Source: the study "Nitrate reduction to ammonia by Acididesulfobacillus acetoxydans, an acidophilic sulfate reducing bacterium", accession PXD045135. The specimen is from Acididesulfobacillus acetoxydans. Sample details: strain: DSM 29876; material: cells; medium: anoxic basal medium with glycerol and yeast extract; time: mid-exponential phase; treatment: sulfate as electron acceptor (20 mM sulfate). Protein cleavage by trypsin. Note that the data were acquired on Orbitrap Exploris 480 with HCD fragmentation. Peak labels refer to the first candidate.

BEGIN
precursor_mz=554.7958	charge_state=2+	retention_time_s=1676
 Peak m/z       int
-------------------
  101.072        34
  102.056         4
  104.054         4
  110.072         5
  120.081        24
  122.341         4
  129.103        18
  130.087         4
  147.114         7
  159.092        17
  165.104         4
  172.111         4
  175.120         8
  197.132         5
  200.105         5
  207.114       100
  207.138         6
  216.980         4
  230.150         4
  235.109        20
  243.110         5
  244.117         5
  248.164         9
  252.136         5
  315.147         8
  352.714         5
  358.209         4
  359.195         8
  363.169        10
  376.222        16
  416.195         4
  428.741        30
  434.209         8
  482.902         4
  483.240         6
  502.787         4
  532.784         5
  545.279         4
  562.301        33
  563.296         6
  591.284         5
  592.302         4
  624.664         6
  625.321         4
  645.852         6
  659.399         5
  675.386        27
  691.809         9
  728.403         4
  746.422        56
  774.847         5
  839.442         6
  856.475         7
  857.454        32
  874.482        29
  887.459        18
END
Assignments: 101.07 is Q immonium, 120.08 is F immonium, 129.10 is y1-H2O, 130.09 is y1-NH3, 147.11 is y1, 159.09 is W immonium, 172.11 is internal-QA-CO, 200.11 is internal-QA, 207.11 is a2, 230.15 is y2-H2O, 235.11 is b2, 248.16 is y2, 315.15 is internal-WQ, 358.21 is y3-H2O, 359.20 is y3-NH3, 363.17 is b3, 376.22 is y3, 416.20 is b4-H2O, 428.74 is y7-H2O²⁺, 434.21 is b4, 545.28 is y4-NH3, 562.30 is y4, 675.39 is y5, 728.40 is y6-H2O, 746.42 is y6, 856.48 is y7-H2O, 857.45 is y7-NH3, 874.48 is y7
Potential peptides:
1. SFQALWQTK (confident)
Mods: none; Theoretical neutral mass: 1107.5713 Da; Matched intensity: 77%; From protein: UDP-N-acetylglucosamine--N-acetylmuramyl-(pentapeptide) pyrophosphoryl-undecaprenol N-acetylglucosamine transferase (murG, A0A8S0W573); Residues: 77-85; Observed mass: 1107.577 Da; Stretches of unproven order: S1-F2